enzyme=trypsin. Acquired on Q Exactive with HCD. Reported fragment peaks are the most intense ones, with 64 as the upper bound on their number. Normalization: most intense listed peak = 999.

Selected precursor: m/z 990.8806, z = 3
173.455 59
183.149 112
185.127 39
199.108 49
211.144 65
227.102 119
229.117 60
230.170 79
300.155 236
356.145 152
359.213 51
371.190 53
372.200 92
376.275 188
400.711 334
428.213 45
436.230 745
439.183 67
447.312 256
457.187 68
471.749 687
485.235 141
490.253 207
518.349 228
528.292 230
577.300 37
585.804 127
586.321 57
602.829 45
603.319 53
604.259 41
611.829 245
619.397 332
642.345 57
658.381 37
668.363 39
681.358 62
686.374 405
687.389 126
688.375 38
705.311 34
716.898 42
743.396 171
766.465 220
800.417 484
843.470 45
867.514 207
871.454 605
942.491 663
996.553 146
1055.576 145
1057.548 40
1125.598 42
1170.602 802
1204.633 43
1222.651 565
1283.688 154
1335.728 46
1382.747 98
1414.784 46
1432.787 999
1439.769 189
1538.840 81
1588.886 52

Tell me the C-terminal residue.
The residue is lysine (K).

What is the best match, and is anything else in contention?
[+229.1629]-EMPVGGAALDLVGVPLPEETFTAAK[+229.1629], 0.99

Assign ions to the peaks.
183.149 (PL-CO internal), 185.127 (AL internal), 199.108 (PE-CO internal), 211.144 (PL internal), 227.102 (PE internal), 229.117 (LD internal), 230.170 (tag ion), 300.155 (ALD internal), 356.145 (PEE internal), 359.213 (b(1)), 371.190 (AALD internal), 376.275 (y(1)), 447.312 (y(2)), 490.253 (b(2)), 518.349 (y(3)), 602.829 (y(9)-H2O²⁺), 603.319 (y(9)-NH3²⁺), 604.259 (PEETF internal), 611.829 (y(9)²⁺), 619.397 (y(4)), 658.381 (a(4)), 686.374 (b(4)), 705.311 (PEETFT internal), 716.898 (y(11)²⁺), 743.396 (b(5)), 766.465 (y(5)), 800.417 (b(6)), 867.514 (y(6)), 871.454 (b(7)), 942.491 (b(8)), 996.553 (y(7)), 1055.576 (b(9)), 1125.598 (y(8)), 1170.602 (b(10)), 1204.633 (y(9)-H2O), 1222.651 (y(9)), 1283.688 (b(11)), 1335.728 (y(10)), 1382.747 (b(12)), 1414.784 (y(11)-H2O), 1432.787 (y(11)), 1439.769 (b(13)), 1538.840 (b(14)), 1588.886 (y(13))

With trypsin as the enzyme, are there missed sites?
Zero.